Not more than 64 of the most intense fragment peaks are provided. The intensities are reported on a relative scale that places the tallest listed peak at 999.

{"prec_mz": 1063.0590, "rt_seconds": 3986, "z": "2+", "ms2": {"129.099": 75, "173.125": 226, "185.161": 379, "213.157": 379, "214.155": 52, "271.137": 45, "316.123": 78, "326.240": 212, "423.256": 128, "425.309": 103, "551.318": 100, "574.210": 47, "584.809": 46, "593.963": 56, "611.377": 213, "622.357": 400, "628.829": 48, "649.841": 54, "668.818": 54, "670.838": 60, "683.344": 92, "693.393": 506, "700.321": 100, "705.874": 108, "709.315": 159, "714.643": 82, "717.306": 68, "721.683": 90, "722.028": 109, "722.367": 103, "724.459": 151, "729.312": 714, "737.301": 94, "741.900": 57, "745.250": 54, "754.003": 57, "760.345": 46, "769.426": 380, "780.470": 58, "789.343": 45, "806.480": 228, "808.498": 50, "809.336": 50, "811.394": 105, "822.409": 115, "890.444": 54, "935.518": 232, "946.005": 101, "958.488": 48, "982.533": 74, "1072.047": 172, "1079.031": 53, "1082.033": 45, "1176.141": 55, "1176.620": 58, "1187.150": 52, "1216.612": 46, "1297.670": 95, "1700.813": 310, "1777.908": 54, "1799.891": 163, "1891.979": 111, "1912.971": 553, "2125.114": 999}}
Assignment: IVLVGEIGGSNEELAAQYIK plus a sodium ion in place of a proton (+21.982 Da), site not determined
Chance of being right: 0.90
Species: Cuniculiplasma divulgatum; Neutral mass: 2124.103 Da
Peak identities: {"423.256": "y3", "551.318": "y4", "622.357": "y5", "693.393": "y6", "806.480": "y7", "935.518": "y8", "822.409": "y15 2+", "1700.813": "y16", "1799.891": "y17", "1912.971": "y18", "213.157": "b2", "326.240": "b3", "425.309": "b4", "611.377": "b6", "724.459": "b7", "2125.114": "prec", "316.123": "int GGSN"}

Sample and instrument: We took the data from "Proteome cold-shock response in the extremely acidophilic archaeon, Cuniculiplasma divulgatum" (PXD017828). The sample material stems from Cuniculiplasma divulgatum. Sample details: strain: S5 (JCM 30642T); material: cells; medium: modified DSMZ medium 88. The digest was prepared with trypsin.